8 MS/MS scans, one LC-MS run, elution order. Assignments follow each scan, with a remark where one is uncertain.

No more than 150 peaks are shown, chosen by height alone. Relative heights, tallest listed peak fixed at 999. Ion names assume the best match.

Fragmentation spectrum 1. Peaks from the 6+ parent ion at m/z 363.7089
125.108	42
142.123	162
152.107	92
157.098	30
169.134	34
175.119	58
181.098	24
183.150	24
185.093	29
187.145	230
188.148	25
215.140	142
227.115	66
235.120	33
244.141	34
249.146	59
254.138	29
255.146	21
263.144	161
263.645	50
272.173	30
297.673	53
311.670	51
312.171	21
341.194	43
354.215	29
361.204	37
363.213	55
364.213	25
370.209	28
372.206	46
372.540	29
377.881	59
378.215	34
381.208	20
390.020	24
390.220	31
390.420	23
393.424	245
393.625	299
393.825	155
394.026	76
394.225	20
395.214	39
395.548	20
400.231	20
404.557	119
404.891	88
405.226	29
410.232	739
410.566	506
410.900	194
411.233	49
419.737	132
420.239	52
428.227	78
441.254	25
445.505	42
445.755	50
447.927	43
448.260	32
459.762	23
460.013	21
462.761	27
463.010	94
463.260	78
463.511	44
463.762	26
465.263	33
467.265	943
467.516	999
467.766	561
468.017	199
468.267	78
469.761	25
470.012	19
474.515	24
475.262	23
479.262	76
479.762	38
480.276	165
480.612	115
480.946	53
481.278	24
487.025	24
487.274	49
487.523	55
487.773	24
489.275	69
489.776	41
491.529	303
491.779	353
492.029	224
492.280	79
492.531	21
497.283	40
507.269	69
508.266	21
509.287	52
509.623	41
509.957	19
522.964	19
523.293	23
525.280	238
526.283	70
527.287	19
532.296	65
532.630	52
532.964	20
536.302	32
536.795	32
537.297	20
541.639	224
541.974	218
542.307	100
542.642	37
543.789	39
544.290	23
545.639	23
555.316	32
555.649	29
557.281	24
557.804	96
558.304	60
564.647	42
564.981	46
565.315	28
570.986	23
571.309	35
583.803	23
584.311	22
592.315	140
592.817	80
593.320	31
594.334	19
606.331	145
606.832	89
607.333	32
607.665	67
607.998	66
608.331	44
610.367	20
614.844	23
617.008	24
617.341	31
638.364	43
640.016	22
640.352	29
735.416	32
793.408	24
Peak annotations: y1 (175.119), y2 (272.173), y7 (557.281), y9^2+ (419.737), y11^3+ (377.881), y12^2+ (614.844), y12^3+ (410.232), y13^3+ (447.927), y14^3+ (480.276), y15^3+ (509.287), y16^3+ (541.639), b2 (215.140), b7^2+ (370.209), y2-NH3 (255.146), y10-NH3^2+ (489.275), y11-NH3^2+ (557.804), y12-NH3^2+ (606.331), b7-H2O^2+ (361.204), a2 (187.145), int. PSR (341.194), int. SRPS (428.227), int. PSPLP (492.280), int. PSRPS (525.280), a2 13C (188.148), y11^3+ 13C (378.215), y12^3+ 13C (410.566), y12^3+ 13C2 (410.900), y12^3+ 13C3 (411.233), y9^2+ 13C (420.239), y13^3+ 13C (448.260), y14^3+ 13C (480.612), y14^3+ 13C2 (480.946), y14^3+ 13C3 (481.278), y10-NH3^2+ 13C (489.776), y15^3+ 13C (509.623), y15^3+ 13C2 (509.957), int. PSRPS 13C (526.283), int. PSRPS 13C2 (527.287), y16^3+ 13C (541.974), y16^3+ 13C2 (542.307), y16^3+ 13C3 (542.642), y11-NH3^2+ 13C (558.304), y12-NH3^2+ 13C (606.832), y12-NH3^2+ 13C2 (607.333)
Interpretation: LTPSRPSPLPHRPR(+28.03)GGGGGPR
ID confidence: about even
Alternatives: LTPSRPSPLPHR(+28.03)PRGGGGGPR [less likely]
Protein: KH domain-containing, RNA-binding, signal transduction-associated protein 1 (Khdrbs1, Q60749)

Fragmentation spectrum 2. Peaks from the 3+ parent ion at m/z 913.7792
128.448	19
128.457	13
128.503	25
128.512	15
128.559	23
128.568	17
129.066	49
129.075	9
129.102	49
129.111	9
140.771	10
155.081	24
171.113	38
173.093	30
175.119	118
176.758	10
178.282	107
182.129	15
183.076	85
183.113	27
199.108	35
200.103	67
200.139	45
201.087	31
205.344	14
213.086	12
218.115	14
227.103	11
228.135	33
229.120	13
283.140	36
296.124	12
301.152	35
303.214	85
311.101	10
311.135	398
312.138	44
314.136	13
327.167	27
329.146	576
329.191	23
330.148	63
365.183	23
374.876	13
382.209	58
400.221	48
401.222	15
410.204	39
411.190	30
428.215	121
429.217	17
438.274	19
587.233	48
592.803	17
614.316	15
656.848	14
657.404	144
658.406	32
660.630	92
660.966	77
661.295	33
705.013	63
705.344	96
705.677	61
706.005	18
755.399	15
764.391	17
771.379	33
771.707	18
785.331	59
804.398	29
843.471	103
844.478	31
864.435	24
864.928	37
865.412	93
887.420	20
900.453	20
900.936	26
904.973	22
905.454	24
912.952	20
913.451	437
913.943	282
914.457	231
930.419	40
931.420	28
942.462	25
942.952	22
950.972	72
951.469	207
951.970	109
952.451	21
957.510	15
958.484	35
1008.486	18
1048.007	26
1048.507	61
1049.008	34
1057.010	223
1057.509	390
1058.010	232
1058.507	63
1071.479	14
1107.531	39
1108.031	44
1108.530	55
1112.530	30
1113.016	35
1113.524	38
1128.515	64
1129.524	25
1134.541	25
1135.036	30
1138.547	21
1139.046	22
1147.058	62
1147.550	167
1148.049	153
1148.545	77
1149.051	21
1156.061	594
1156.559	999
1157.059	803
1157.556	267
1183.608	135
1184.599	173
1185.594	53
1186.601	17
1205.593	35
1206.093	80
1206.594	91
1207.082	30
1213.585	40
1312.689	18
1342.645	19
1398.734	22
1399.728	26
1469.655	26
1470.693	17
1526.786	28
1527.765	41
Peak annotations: y1 (175.119), y2 (303.214), y5 (657.404), y7 (843.471), y8 (957.510), y10 (1183.608), y12 (1398.734), y13 (1526.786), y16^2+ (900.453), y17^2+ (950.972), y18^2+ (1008.486), y19^2+ (1057.010), y20^2+ (1107.531), y21^2+ (1156.061), y22^2+ (1205.593), b2 (201.087), b3 (329.146), b4 (428.215), y17-NH3^2+ (942.462), y19-H2O^2+ (1048.007), y19-NH3^2+ (1048.507), y21-H2O^2+ (1147.058), y21-NH3^2+ (1147.550), b2-H2O (183.076), b3-H2O (311.135), b4-H2O (410.204), b4-NH3 (411.190), a2 (173.093), a3 (301.152), a4 (400.221), prec^3+ (913.451), int. PT-CO (171.113), int. PT (199.108), int. AQ (200.103), int. QV-CO (200.139), int. PD (213.086), int. PE (227.103), int. QV (228.135), int. TPD-H2O (296.124), int. TPD (314.136), int. PDTGTD (587.233), b3-H2O 13C (312.138), b3 13C (330.148), a4 13C (401.222), b4 13C (429.217), y5 13C (658.406), y7 13C (844.478), y17^2+ 13C (951.469), y17^2+ 13C2 (951.970), y19-NH3^2+ 13C (1049.008), y19^2+ 13C (1057.509), y19^2+ 13C2 (1058.010), y19^2+ 13C3 (1058.507), y20^2+ 13C (1108.031), y20^2+ 13C2 (1108.530), y21-NH3^2+ 13C (1148.049), y21-NH3^2+ 13C2 (1148.545), y21-NH3^2+ 13C3 (1149.051), y21^2+ 13C (1156.559), y21^2+ 13C2 (1157.059), y21^2+ 13C3 (1157.556), y22^2+ 13C (1206.093), y22^2+ 13C2 (1206.594), y12 13C (1399.728)
Interpretation: EAQVPTPDTGTDQSKPENGEPKEKR picked at isotope +1
ID confidence: more likely than not
Alternatives: EAQVPTPDTGTDQSKPEN(+0.98)GEPKEKR [less likely]
Protein: Scm polycomb group protein like 2 (Scml2, B1AVB3)

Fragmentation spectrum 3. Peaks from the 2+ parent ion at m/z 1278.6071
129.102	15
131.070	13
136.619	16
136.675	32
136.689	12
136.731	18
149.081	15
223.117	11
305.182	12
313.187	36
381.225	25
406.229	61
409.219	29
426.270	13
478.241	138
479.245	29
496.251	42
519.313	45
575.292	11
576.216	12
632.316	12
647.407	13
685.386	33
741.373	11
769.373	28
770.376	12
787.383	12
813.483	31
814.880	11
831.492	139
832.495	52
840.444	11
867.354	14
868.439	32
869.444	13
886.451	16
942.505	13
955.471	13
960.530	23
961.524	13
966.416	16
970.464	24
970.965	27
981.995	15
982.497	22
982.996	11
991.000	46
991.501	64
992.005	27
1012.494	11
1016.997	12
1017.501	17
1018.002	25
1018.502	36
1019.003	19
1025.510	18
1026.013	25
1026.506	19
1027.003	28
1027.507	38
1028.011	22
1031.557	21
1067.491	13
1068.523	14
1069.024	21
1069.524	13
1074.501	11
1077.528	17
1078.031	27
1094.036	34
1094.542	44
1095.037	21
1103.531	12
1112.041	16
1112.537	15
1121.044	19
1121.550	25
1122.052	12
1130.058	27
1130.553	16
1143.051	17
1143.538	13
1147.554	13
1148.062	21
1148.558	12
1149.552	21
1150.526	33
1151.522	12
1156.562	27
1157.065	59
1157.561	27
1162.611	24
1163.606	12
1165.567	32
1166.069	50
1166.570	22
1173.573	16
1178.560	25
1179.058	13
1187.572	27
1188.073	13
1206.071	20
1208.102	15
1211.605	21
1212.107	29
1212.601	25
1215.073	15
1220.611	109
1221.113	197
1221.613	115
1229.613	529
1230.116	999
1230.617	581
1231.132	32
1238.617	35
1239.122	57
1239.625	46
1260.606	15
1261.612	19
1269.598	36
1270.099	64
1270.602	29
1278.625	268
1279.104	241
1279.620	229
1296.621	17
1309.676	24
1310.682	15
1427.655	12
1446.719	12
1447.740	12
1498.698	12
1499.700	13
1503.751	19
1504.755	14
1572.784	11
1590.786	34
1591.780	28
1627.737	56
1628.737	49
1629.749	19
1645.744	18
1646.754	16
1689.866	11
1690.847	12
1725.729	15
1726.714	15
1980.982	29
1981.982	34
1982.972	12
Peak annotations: y3 (305.182), y4 (406.229), y5 (519.313), y6 (647.407), y8 (831.492), y9 (960.530), y10 (1031.557), y11 (1162.611), y12 (1309.676), y13 (1446.719), y14 (1503.751), y15 (1590.786), y16 (1689.866), y19 (1980.982), y19^2+ (991.000), y20^2+ (1074.501), y21^2+ (1143.051), y22^2+ (1178.560), b4 (409.219), b5 (576.216), b8 (867.354), b9 (966.416), b16 (1725.729), y1-H2O (129.102), y8-H2O (813.483), y15-H2O (1572.784), y15-NH3^2+ (787.383), y19-H2O^2+ (981.995), y19-NH3^2+ (982.497), y20-H3PO4^2+ (1025.510), y21-H3PO4^2+ (1094.036), b5-H3PO4 (478.241), b6-H3PO4 (575.292), b7-H3PO4 (632.316), b8-H3PO4 (769.373), b9-H3PO4 (868.439), b10-H3PO4 (955.471), b11-H3PO4 (1012.494), b12-H3PO4 (1149.552), b13-H3PO4 (1296.621), b14-H3PO4 (1427.655), b15-H3PO4 (1498.698), b16-H3PO4 (1627.737), b19-H3PO4^2+ (970.464), b20-H3PO4^2+ (1027.003), b20-NH3^2+ (1067.491), b21-H3PO4^2+ (1077.528), b22-H3PO4^2+ (1121.044), b23-H3PO4^2+ (1156.562), a4 (381.225), prec-H3PO4^2+ (1229.613), prec-H2O^2+ (1269.598), prec-NH3^2+ (1270.099), int. PSK (313.187), int. PSKI (426.270), b5-H3PO4 13C (479.245), b8-H3PO4 13C (770.376), y8 13C (832.495), b9-H3PO4 13C (869.444), b19-H3PO4^2+ 13C (970.965), y19-NH3^2+ 13C (982.996), y19^2+ 13C (991.501), y19^2+ 13C2 (992.005), y20-H3PO4^2+ 13C (1026.013), y20-H3PO4^2+ 13C2 (1026.506), b20-H3PO4^2+ 13C (1027.507), b20-H3PO4^2+ 13C2 (1028.011), b21-H3PO4^2+ 13C (1078.031), y21-H3PO4^2+ 13C (1094.542), y21-H3PO4^2+ 13C2 (1095.037), b22-H3PO4^2+ 13C (1121.550), b22-H3PO4^2+ 13C2 (1122.052), b23-H3PO4^2+ 13C (1157.065), b23-H3PO4^2+ 13C2 (1157.561), y11 13C (1163.606), y22^2+ 13C (1179.058), prec-H3PO4^2+ 13C (1230.116), prec-H3PO4^2+ 13C2 (1230.617), prec-NH3^2+ 13C (1270.602), y12 13C (1310.682), b15-H3PO4 13C (1499.700), y14 13C (1504.755), y15 13C (1591.780), b16-H3PO4 13C (1628.737), b16-H3PO4 13C2 (1629.749), y19 13C (1981.982), y19 13C2 (1982.972)
Interpretation: LSAHS(+79.97)PGHVSGHFMAEPSKITSAK
ID confidence: almost certain
Mods: phosphorylation on S5
Calculated mass: 2555.1992 Da
Bond coverage: 17 of 23
Protein: Tudor domain-containing protein 6 (Tdrd6, P61407)

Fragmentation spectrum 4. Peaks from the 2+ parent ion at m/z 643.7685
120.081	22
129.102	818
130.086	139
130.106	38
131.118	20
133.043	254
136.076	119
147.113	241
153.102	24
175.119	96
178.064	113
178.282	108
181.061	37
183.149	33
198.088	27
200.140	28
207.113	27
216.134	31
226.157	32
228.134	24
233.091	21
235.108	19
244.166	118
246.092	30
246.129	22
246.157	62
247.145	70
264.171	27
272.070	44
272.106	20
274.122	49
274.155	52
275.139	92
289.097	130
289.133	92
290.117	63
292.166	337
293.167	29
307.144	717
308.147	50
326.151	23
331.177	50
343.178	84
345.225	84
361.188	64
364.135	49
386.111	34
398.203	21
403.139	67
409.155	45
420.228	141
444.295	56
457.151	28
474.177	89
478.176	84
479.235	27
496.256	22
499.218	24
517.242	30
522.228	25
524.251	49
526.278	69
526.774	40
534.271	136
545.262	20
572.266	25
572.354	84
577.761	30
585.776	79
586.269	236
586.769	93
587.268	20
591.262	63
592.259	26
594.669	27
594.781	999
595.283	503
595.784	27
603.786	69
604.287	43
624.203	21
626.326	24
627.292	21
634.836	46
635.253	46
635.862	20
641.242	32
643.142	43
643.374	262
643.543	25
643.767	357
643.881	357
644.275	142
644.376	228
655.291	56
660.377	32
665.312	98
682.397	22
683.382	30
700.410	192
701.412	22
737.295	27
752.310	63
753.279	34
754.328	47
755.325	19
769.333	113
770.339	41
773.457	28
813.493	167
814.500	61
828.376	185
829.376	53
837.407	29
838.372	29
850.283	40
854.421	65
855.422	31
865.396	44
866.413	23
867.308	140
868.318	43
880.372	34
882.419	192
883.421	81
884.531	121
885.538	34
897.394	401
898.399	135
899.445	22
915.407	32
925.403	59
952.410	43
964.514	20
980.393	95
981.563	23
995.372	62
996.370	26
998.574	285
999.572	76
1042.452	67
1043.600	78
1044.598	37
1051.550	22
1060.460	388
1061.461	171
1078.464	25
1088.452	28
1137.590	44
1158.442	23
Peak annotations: y1 (147.113), y2 (307.144), y3 (420.228), y4 (534.271), y5 (665.312), y6 (828.376), y7 (995.372), y8 (1158.442), b2 (292.166), b6 (867.308), b7 (980.393), y1-H2O (129.102), y1-NH3 (130.086), y2-H2O (289.133), y2-NH3 (290.117), y4-NH3 (517.242), y7-H3PO4 (897.394), y8-H3PO4 (1060.460), b2-H2O (274.155), b2-NH3 (275.139), b3-H3PO4 (361.188), b4-H3PO4 (524.251), b5-H3PO4 (655.291), b6-H3PO4 (769.333), b6-NH3 (850.283), b7-H3PO4 (882.419), b8-H3PO4 (1042.452), a2 (264.171), prec-H3PO4^2+ (594.781), prec-NH3^2+ (635.253), prec^2+ (643.767), int. NI-CO (200.140), int. NI (228.134), int. MN (246.092), int. IC(+57.02)-CO (246.129), int. IC(+57.02) (274.122), int. YMN (409.155), imm(C(cam)) (133.043), imm(Y) (136.076), y1-H2O 13C (130.106), b2 13C (293.167), y2 13C (308.147), prec-H3PO4^2+ 13C (595.283), prec-H3PO4^2+ 13C2 (595.784), b6-H3PO4 13C (770.339), y6 13C (829.376), b6 13C (868.318), b7-H3PO4 13C (883.421), y7-H3PO4 13C (898.399), y7 13C (996.370), y8-H3PO4 13C (1061.461)
Interpretation: KYS(+79.97)YMNIC(+57.02)K
ID confidence: almost certain
Mods: phosphorylation on S3 and carbamidomethylation on C8
Calculated mass: 1285.5236 Da
Bond coverage: 8 of 8
Protein: Outer dense fiber protein 1 (Odf1, Q61999)

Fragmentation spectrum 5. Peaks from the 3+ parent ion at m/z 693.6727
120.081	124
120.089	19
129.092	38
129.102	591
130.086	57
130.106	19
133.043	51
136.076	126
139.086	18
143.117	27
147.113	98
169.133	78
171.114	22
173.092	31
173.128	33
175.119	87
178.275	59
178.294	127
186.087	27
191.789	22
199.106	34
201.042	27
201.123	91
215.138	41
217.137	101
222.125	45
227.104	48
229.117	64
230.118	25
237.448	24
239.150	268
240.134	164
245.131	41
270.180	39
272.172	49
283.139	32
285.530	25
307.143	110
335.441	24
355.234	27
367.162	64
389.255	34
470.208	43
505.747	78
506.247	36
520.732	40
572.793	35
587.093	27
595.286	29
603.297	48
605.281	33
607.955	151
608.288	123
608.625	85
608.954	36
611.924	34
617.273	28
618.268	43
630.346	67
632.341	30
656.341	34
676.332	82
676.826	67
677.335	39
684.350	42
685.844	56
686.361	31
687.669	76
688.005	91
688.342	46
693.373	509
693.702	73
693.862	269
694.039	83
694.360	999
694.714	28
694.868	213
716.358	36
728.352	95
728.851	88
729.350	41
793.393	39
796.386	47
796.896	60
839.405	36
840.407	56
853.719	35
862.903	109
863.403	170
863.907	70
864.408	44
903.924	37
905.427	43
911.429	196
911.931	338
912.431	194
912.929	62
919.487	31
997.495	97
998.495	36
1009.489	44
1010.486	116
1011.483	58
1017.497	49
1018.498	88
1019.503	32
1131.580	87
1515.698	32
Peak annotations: y1 (147.113), y2 (307.143), y3 (470.208), y4 (617.273), y11^2+ (728.352), y14^2+ (862.903), y15^2+ (911.429), y15^3+ (607.955), y1-H2O (129.102), y1-NH3 (130.086), b2-H2O (239.150), b2-NH3 (240.134), b2-H2O^2+ (120.081), b14-NH3^2+ (796.386), prec-NH3^3+ (687.669), int. PPGD (367.162), imm(C(cam)) (133.043), imm(Y) (136.076), y1-H2O 13C (130.106), y15^3+ 13C (608.288), y15^3+ 13C2 (608.625), y15^3+ 13C3 (608.954), prec-NH3^3+ 13C (688.005), prec-NH3^3+ 13C2 (688.342), y11^2+ 13C (728.851), y11^2+ 13C2 (729.350), y14^2+ 13C (863.403), y14^2+ 13C2 (863.907), y14^2+ 13C3 (864.408), y15^2+ 13C (911.931), y15^2+ 13C2 (912.431), y15^2+ 13C3 (912.929)
Interpretation: QKPPGDLRPDEEVFYC(+57.02)K picked at isotope +1
ID confidence: almost certain
Mods: carbamidomethylation on C16
Calculated mass: 2076.9939 Da
Bond coverage: 7 of 16
Protein: Bromodomain adjacent to zinc finger domain protein 1A (Baz1a, O88379)

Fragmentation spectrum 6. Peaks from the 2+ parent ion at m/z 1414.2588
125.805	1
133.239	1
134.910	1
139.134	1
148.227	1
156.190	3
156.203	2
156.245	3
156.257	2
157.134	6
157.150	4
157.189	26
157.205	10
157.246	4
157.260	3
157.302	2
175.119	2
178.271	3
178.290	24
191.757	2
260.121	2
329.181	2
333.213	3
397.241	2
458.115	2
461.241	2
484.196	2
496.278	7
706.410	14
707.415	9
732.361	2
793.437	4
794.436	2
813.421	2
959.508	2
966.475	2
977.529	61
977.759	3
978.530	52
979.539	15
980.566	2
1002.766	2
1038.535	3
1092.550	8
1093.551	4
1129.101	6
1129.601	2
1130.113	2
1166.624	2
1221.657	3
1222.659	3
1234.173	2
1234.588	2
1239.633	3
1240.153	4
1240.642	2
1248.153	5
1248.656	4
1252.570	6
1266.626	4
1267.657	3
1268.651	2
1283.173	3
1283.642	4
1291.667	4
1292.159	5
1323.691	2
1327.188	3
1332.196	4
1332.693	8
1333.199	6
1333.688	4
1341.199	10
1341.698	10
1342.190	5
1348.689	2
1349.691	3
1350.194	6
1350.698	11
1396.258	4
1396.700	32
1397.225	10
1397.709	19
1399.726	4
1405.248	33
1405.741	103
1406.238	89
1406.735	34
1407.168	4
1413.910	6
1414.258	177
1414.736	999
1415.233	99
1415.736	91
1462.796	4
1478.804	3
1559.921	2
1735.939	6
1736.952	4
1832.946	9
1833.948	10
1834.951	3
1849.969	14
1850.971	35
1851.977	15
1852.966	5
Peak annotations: y3 (333.213), y4 (496.278), y6 (706.410), y7 (793.437), y9 (977.529), y10 (1092.550), y12 (1349.691), y13 (1462.796), y20^2+ (1129.101), b3 (329.181), b9 (1038.535), b11 (1266.626), b13 (1478.804), b15 (1735.939), b16 (1850.971), b21^2+ (1166.624), b22^2+ (1248.153), b23^2+ (1291.667), b24^2+ (1341.199), y9-H2O (959.508), y12-NH3 (1332.693), b12-NH3 (1348.689), b16-H2O (1832.946), b22-NH3^2+ (1239.633), b23-NH3^2+ (1283.173), b24-H2O^2+ (1332.196), prec-H2O^2+ (1405.248), prec-NH3^2+ (1405.741), prec^2+ (1414.258), int. SPLY (461.241), y6 13C (707.415), y7 13C (794.436), y9 13C (978.530), y9 13C2 (979.539), y10 13C (1093.551), y20^2+ 13C (1129.601), b22^2+ 13C (1248.656), b23^2+ 13C (1292.159), y12-NH3 13C (1333.688), b24^2+ 13C (1341.698), b24^2+ 13C2 (1342.190), prec-NH3^2+ 13C (1406.238), prec-NH3^2+ 13C2 (1406.735), b15 13C (1736.952), b16-H2O 13C (1833.948), b16-H2O 13C2 (1834.951), b16 13C (1851.977), b16 13C2 (1852.966)
Interpretation: QSLIESSHRVEVLQ(+0.98)KDPSSPLYSVK
ID confidence: highly likely
Mods: deamidation on Q14
Calculated mass: 2826.4763 Da
Bond coverage: 14 of 24
Protein: ATP-dependent RNA helicase DDX25 (Ddx25, Q9QY15)

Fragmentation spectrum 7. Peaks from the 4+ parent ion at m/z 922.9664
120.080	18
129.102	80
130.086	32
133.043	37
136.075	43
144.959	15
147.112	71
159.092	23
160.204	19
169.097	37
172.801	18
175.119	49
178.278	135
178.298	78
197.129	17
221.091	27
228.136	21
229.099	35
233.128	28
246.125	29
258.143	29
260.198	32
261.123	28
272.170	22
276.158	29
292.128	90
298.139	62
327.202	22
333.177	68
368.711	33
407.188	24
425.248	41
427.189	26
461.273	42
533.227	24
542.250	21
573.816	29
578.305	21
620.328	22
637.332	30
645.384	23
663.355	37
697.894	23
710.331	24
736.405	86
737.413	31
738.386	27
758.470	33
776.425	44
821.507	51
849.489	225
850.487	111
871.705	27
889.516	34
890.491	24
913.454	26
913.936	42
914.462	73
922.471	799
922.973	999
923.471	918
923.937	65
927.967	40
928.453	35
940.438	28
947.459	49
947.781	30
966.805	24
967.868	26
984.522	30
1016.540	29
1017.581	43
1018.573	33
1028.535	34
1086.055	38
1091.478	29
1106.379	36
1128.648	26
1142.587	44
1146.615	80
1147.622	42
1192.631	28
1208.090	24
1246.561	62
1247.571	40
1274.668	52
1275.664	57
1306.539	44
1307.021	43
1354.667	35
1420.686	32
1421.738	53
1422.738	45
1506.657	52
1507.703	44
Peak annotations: y1 (147.112), y2 (260.198), y8 (758.470), y12 (1128.648), y20^2+ (927.967), y21^2+ (984.522), y24^2+ (1142.587), b5 (637.332), b6 (736.405), b6^2+ (368.711), b7 (849.489), b7^2+ (425.248), b9 (1017.581), b10 (1146.615), b10^2+ (573.816), b11 (1275.664), y1-H2O (129.102), y1-NH3 (130.086), int. SLG (258.143), int. PAE (298.139), b6 13C (737.413), b7 13C (850.487), b10 13C (1147.622)
Interpretation: LRHTEVLPAEEENDSLGTESSHGAGALESAAGVLIK picked at isotope +1
ID confidence: more likely than not
Alternatives: LRHTEVLPAEEEN(+0.98)DSLGTESSHGAGALESAAGVLIK [less likely]
Protein: Enhancer of mRNA-decapping protein 4 (Edc4, Q3UJB9)

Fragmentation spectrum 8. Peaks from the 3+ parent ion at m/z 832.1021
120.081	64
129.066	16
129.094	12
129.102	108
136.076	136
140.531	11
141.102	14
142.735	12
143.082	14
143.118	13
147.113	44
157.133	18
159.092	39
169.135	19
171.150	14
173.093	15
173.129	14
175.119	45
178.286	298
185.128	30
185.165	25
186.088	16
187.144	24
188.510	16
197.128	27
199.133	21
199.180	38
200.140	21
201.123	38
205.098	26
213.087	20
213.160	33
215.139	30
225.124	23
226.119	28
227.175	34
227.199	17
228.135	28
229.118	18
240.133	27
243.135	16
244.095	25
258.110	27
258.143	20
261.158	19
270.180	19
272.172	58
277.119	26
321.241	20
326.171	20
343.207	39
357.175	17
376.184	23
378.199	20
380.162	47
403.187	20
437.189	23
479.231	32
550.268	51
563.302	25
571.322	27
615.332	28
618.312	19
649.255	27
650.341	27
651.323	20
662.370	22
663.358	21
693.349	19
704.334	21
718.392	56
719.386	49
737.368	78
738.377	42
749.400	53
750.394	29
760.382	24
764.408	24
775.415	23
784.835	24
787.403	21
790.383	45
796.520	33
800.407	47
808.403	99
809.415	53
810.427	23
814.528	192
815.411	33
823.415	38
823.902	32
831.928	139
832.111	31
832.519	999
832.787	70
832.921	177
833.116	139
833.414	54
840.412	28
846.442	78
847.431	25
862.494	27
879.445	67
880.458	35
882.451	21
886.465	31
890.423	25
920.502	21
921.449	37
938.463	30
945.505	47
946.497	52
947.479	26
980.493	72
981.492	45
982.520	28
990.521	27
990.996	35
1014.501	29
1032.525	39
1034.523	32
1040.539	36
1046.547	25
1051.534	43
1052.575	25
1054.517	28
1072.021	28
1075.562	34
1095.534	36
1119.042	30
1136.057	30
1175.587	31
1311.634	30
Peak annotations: y1 (175.119), y2 (272.172), y3 (343.207), y5 (571.322), y6 (718.392), y7 (846.442), y8 (945.505), y10 (1175.587), y14^2+ (847.431), b2 (201.123), b4 (403.187), b6 (615.332), b8 (800.407), y17-H2O^2+ (980.493), a2 (173.129), int. IVG (270.180), int. EVQ (357.175), int. FDL (376.184), imm(F) (120.081), imm(Y) (136.076)
Interpretation: LSSDIVGQLYELTEVQFDLAPR picked at isotope +1
ID confidence: almost certain
Mods: none
Calculated mass: 2492.2799 Da
Bond coverage: 12 of 21
Protein: FYVE and coiled-coil domain-containing protein 1 (Fyco1, Q8VDC1)

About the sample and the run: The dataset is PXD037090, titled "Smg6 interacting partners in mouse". Sampled organism(s): Mus musculus. The study asks how the NMD endonuclease SMG6 acts in male germ cells and whether it links to the chromatoid body and the piRNA pathway. Testis lysates from adult mice were immunoprecipitated with anti-SMG6, anti-SMG7 or rabbit IgG control, and the bound proteins were identified by mass spectrometry. Sample details: material: chromatoid body from testis; genotype: control (Smg6 floxed, Ngn3-Cre negative); extract: DDX4 immunoprecipitation (chromatoid body isolation). The peptides result from digestion with trypsin. Instrument: LTQ Orbitrap Elite (fragmentation by HCD).